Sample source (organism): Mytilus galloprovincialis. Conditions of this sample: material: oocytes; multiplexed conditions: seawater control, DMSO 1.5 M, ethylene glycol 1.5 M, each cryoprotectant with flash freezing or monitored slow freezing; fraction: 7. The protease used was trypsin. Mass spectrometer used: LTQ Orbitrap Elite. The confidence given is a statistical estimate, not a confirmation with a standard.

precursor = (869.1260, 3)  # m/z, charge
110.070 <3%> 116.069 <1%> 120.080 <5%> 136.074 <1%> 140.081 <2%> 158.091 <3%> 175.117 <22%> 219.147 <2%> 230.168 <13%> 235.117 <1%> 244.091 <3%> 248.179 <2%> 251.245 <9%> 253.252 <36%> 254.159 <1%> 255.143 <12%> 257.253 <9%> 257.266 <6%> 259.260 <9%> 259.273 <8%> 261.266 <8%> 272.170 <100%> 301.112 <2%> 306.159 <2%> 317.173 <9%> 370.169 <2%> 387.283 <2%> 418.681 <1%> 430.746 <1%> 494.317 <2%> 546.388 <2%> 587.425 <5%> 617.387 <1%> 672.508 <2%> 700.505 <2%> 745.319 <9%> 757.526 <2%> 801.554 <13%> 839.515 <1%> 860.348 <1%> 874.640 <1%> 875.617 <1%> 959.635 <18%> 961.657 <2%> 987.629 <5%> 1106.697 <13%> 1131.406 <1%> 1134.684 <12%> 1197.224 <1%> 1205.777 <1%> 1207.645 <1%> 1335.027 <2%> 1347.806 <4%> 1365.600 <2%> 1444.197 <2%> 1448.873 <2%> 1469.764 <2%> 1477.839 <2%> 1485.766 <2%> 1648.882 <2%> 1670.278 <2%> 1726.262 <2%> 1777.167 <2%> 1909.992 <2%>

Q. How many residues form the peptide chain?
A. 18 residues in total.

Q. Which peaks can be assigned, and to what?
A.
- Imm-F, 120.080
- y1-NH3, 158.091
- y1, 175.117
- cleaved tag, 230.168
- NE internal, 244.091
- y2-H2O, 254.159
- y2-NH3, 255.143
- y2, 272.170
- NEG internal, 301.112
- y3-NH3, 370.169
- b4++, 494.317
- b1, 587.425
- b6++, 617.387
- a2, 672.508
- b2, 700.505
- y6, 745.319
- b3, 801.554
- y7, 860.348
- a4, 959.635
- b4, 987.629
- b7, 1347.806

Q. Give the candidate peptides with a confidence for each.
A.
  (+229.16)-K(+229.16)LTWFVNEGIVDGWDDPR, probability 99%

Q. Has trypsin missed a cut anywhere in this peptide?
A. Yes, 1: after K1.